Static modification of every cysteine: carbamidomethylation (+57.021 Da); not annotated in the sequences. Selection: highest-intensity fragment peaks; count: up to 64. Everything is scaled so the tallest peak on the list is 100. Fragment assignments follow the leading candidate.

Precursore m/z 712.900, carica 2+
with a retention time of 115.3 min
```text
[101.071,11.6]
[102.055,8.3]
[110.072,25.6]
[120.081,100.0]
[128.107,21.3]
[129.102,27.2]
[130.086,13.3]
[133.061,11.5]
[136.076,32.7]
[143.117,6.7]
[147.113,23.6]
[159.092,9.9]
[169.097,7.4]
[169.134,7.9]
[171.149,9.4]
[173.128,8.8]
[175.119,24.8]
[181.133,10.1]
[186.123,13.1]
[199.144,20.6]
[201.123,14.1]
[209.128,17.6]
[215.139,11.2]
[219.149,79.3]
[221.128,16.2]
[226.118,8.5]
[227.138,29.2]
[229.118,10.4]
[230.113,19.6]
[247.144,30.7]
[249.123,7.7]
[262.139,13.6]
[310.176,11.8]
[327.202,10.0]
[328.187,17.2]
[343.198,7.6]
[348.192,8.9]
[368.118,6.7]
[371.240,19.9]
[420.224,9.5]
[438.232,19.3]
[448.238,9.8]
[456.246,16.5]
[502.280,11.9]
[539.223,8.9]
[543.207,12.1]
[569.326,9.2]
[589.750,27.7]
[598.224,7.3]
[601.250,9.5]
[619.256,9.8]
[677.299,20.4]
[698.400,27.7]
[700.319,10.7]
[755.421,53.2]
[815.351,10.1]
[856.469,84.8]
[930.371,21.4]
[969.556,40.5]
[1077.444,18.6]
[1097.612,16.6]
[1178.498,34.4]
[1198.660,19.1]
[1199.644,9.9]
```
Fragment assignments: 175.119: y1 +R, 371.240: y3 +PV, 502.280: y4 +M, 698.400: y6 +PV, 755.421: y7 +G, 856.469: y8 +T, 969.556: y9 +L, 1097.612: y10 +Q, 1198.660: y11 +T, 227.138: b2 +[Acetyl]-LA, 328.187: b3 +T, 456.246: b4 +Q, 569.326: b5 +L, 420.224: y8-17^2+, 209.128: b2-18, 310.176: b3-18, 438.232: b4-18, 128.107: a1, 199.144: a2, 343.198: int TQL, 101.071: immonium Q
Candidates:
  [Acetyl]-LATQLTGPVMPVR, probability 0.99
Modified residues: acetylation on the N-terminus
Elemental formula: C63H109N17O18S
Share of listed intensity explained: 39%
Observed mass: 1423.785 Da
Order not shown by the fragments: L1-A2, P8-V9, P11-V12

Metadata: Derived from Homo sapiens. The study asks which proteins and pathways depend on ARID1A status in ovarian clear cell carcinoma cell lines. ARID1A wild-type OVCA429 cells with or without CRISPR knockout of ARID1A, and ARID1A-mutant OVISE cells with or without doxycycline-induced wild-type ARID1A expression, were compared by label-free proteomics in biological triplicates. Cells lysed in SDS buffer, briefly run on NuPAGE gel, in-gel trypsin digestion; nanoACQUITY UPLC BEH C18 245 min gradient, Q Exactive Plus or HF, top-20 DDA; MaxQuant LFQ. The sample: material: cultured cells; medium: RPMI 1640 with 10% fetal calf serum. The proteins were cleaved with trypsin. Ions fragmented via HCD.